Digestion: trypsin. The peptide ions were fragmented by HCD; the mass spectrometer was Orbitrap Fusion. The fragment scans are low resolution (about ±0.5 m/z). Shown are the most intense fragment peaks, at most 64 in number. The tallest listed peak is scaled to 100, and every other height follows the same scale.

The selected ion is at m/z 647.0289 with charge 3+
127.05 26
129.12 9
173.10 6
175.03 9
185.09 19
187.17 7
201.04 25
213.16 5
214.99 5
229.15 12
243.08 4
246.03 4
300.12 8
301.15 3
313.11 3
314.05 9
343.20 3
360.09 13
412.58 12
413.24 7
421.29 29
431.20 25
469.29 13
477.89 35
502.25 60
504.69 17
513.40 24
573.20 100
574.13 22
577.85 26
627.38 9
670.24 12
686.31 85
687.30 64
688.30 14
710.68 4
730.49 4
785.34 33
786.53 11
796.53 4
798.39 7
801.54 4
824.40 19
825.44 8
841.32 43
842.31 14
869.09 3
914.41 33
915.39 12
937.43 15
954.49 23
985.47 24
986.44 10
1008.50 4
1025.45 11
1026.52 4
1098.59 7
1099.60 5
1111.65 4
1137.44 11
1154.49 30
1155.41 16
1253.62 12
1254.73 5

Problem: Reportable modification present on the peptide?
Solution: Yes, the following: carbamylation on K7.

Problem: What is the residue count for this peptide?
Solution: Number of residues: 18.

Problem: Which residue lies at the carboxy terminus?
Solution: It is arginine (R).

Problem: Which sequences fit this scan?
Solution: RAELEAK[Carbamyl]LAEVLAAANAR, 90%

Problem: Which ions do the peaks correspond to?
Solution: 129.12: a1+ | 175.03: y1+ | 246.03: y2+ | 300.12: b5++ | 360.09: y3+ | 413.24: y4-H2O+ | 421.29: b7++ | 431.20: y4+ | 477.89: b8++ | 502.25: y5+ | 504.69: b9-NH3++ or b9-H2O++ | 513.40: b9++ | 573.20: y6+ | 574.13: y6+ isotope | 577.85: b10++ | 627.38: b11++ | 670.24: b6+ | 686.31: y7+ | 785.34: y8+ | 786.53: y8+ isotope | 824.40: b7-NH3+ | 825.44: b7-NH3+ isotope | 841.32: b7+ | 842.31: b7+ isotope | 914.41: y9+ | 915.39: y9+ isotope | 937.43: b8-NH3+ | 954.49: b8+ | 985.47: y10+ | 986.44: y10+ isotope | 1008.50: b9-NH3+ | 1025.45: b9+ | 1026.52: b9+ isotope | 1098.59: y11+ | 1099.60: y11+ isotope | 1154.49: b10+ | 1155.41: b10+ isotope | 1253.62: b11+ | 1254.73: b11+ isotope